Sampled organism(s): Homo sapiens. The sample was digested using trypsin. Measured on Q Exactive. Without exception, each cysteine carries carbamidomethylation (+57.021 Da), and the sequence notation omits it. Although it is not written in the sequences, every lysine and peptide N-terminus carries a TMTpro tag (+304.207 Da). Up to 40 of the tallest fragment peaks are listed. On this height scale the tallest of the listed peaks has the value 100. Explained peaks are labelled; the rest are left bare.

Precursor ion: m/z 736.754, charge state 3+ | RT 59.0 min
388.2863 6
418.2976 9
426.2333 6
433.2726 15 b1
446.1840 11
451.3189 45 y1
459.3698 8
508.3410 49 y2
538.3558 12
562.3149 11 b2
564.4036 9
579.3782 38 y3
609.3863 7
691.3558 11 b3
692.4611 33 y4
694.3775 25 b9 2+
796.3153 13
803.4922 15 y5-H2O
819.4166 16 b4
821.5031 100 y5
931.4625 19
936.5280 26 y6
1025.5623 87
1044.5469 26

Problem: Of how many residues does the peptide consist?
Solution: Number of residues: 14.

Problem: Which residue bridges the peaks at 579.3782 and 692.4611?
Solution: The spacing of 113.0829 matches leucine or isoleucine (L/I), whose residue mass is 113.0841.

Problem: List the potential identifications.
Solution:
* QEEQARLLDELAGK, confident, 99%

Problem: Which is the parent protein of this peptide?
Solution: Laminin subunit beta-1 (LAMB1, P07942), residues 1371 to 1384.